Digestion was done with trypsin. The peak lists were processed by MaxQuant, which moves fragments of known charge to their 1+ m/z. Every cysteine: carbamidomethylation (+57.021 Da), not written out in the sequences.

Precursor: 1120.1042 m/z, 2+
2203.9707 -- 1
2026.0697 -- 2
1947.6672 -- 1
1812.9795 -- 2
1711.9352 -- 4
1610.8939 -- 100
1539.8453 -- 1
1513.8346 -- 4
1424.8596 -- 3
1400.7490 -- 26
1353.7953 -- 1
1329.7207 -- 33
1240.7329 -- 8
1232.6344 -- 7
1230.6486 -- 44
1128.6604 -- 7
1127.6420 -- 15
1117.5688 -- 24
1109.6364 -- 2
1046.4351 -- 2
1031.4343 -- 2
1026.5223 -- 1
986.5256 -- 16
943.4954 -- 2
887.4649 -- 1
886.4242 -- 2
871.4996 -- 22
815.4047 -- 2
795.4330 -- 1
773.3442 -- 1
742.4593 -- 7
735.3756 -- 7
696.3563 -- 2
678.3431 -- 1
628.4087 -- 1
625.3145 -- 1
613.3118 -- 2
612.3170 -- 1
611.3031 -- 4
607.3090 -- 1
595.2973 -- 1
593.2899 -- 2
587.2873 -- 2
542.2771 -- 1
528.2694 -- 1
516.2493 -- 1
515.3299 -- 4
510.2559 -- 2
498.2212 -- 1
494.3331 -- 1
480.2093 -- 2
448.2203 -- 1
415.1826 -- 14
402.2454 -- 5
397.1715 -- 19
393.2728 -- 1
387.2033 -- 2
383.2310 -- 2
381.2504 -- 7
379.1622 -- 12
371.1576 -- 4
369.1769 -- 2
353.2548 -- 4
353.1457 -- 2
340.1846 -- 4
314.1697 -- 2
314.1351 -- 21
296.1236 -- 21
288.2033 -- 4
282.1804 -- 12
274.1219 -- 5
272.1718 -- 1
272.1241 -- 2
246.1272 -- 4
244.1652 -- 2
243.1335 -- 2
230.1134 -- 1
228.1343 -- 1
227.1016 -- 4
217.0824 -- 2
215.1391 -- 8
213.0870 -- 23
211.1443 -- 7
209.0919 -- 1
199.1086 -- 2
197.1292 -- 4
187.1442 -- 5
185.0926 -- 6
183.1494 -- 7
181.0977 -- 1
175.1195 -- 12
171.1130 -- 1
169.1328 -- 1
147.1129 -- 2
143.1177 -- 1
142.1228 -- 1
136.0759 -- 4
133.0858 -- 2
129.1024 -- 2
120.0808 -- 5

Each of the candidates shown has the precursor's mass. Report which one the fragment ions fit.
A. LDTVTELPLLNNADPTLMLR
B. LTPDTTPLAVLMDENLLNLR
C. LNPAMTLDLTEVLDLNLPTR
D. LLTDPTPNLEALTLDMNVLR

B fits best. Matched fragment ions of the b and y series: 2 for A, 18 for B, 2 for C and 2 for D.

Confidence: 99%
Interpreted peaks: 143.1177 int AV-CO, 171.1130 int AV, 175.1195 y(1), 181.0977 int TP-H2O, 183.1494 int PL-CO, 185.0926 int PD-CO, 187.1442 a(2), 197.1292 b(2)-H2O, 199.1086 int TP, 211.1443 int PL, 213.0870 int PD, 215.1391 b(2), 217.0824 int DT, 228.1343 int NL, 282.1804 int PLA, 288.2033 y(2), 296.1236 int TPD-H2O, 314.1351 int TPD, 381.2504 int PLAV, 383.2310 int TPLA, 402.2454 y(3), 415.1826 int TPDT, 494.3331 int PLAVL, 510.2559 b(5)-H2O, 515.3299 y(4), 528.2694 b(5), 607.3090 y(10)-NH3++, 611.3031 b(6)-H2O, 625.3145 int PDTTPL, 628.4087 y(5), 742.4593 y(6), 871.4996 y(7), 986.5256 y(8), 1117.5688 y(9), 1230.6486 y(10), 1329.7207 y(11), 1400.7490 y(12), 1513.8346 y(13), 1610.8939 y(14), 1711.9352 y(15), 1812.9795 y(16)